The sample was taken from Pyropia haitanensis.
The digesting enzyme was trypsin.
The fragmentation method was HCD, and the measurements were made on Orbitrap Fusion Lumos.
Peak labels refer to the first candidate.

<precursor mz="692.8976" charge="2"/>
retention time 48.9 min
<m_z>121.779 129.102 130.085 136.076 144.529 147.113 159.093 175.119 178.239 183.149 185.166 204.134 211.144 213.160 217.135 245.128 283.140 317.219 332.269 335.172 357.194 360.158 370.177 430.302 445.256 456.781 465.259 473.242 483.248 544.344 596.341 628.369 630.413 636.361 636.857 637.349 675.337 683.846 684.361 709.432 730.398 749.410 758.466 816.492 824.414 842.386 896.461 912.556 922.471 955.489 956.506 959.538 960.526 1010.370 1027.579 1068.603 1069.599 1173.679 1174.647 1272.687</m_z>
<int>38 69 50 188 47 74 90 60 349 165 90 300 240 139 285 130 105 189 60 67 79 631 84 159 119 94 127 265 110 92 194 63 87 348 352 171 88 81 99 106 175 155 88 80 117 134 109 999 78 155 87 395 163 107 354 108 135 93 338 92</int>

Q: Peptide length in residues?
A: A total of 13 residues.

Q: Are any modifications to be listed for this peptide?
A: Nope.

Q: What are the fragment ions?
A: 147.113: y1+, 204.134: y2+, 317.219: y3+, 430.302: y4+, 630.413: y6+, 912.556: y9+, 456.781: y9++, 1027.579: y10+, 1174.647: y11+, 636.361: y12++, 211.144: b2+, 473.242: b4+, 955.489: b9+, 129.102: y1-H2O+, 130.085: y1-NH3+, 183.149: a2+, 283.140: PGQ internal, 360.158: PFD internal, 596.341: PGQSII internal, 636.857: y12++ isotope

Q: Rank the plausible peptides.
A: IPFDPGQSIILGK
Match probability: 0.99
Runners-up: nothing close